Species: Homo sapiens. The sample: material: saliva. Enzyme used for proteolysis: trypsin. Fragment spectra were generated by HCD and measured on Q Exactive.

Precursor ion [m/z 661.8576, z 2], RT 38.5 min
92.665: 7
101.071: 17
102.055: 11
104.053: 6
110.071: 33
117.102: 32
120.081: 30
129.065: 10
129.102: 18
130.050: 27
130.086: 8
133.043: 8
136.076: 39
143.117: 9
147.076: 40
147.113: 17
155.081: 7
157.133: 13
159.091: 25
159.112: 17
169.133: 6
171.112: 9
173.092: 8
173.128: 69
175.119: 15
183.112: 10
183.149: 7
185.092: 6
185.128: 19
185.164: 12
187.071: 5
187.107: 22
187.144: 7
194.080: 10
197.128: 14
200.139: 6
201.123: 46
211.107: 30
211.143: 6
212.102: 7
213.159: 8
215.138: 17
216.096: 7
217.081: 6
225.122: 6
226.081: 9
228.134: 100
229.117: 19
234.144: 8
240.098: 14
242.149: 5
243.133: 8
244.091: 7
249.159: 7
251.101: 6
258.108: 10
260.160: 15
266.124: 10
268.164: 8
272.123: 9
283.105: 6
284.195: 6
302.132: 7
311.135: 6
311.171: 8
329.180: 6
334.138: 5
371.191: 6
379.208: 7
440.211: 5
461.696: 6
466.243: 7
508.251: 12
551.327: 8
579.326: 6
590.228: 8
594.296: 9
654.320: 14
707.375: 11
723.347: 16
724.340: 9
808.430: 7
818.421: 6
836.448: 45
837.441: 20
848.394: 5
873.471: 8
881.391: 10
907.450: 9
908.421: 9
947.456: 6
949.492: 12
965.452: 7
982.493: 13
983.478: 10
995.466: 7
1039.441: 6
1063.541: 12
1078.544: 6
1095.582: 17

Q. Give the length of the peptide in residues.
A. Residues: 11.

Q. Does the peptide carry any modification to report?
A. None.

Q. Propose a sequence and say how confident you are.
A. VQISQLHQEIQ
Confidence: 99%
Other candidates: none

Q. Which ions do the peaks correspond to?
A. Q immonium = 101.071 | E immonium = 102.055 | H immonium = 110.071 | y1-H2O = 129.065 | y1-NH3 = 130.050 | y1 = 147.076 | a2 = 200.139 | b2-NH3 = 211.107 | b2 = 228.134 | y2-H2O = 242.149 | y2-NH3 = 243.133 | y2 = 260.160 | internal QIS-H2O = 311.171 | internal QIS = 329.180 | y3-H2O = 371.191 | internal QLH = 379.208 | internal SQLH = 466.243 | internal LHQE = 508.251 | y5 = 654.320 | y8 = 982.493 | b9 = 1063.541 | y9-NH3 = 1078.544 | y9 = 1095.582

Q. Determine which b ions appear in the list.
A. b2 and b9.

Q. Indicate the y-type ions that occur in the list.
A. y1, y2, y5, y8 and y9.